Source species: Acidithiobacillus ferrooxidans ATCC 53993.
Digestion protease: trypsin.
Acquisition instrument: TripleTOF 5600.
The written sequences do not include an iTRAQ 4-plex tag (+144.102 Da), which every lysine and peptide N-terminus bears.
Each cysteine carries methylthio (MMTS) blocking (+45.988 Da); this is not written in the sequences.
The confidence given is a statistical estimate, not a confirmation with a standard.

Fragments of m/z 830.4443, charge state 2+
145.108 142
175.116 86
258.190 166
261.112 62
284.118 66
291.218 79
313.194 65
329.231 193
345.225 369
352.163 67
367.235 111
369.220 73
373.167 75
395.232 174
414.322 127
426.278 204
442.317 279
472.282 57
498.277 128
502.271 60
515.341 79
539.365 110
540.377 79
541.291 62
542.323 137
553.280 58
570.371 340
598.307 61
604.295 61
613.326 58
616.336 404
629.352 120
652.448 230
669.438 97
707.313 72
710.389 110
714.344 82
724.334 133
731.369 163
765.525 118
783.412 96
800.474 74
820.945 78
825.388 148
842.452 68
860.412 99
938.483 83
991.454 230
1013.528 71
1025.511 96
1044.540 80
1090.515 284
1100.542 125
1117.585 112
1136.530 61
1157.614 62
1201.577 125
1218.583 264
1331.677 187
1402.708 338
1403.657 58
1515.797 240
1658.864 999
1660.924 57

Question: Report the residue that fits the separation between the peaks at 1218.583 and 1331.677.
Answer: A difference of 113.094 is observed; it matches leucine or isoleucine (L/I), residue mass 113.084.

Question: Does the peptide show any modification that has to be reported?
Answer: Negative.

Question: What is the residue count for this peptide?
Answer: Peptide length = 14 residues.

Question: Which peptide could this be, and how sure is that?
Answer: IALQVMEDGVDGLR (prob. 0.99)

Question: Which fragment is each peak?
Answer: 175.116 -> y1, 258.190 -> b1, 329.231 -> b2, 345.225 -> y3, 414.322 -> a3, 442.317 -> b3, 570.371 -> b4, 616.336 -> y6, 669.438 -> b5, 714.344 -> y7-17, 731.369 -> y7, 800.474 -> b6, 860.412 -> y8, 991.454 -> y9, 1044.540 -> b8, 1090.515 -> y10, 1218.583 -> y11, 1331.677 -> y12, 1402.708 -> y13

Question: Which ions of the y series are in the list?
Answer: y1, y3, y6, y7, y8, y9, y10, y11, y12 and y13.

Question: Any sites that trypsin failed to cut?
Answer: No missed cleavages.

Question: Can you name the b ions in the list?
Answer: b1, b2, b3, b4, b5, b6 and b8.